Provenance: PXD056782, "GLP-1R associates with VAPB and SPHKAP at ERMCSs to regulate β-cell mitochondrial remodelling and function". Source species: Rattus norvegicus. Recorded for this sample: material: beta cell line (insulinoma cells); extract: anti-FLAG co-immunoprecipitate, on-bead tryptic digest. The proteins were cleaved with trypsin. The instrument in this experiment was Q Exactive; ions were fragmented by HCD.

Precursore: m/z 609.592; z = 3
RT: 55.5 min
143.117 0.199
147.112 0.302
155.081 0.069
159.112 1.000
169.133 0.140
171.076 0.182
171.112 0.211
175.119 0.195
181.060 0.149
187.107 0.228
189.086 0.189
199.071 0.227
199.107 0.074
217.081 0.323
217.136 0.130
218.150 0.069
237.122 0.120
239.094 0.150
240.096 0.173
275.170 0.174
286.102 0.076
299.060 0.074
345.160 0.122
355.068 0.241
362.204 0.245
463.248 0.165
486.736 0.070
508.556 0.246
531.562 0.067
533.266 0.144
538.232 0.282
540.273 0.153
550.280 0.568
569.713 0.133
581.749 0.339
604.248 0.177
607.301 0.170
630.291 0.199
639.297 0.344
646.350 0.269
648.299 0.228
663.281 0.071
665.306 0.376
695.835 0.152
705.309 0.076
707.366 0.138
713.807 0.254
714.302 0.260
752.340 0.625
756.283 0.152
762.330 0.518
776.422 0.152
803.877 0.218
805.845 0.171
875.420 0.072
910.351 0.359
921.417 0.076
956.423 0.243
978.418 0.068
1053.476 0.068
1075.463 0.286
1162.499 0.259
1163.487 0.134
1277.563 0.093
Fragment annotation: none made
Peptide matches: unidentified
Neutral mass: 1825.754 Da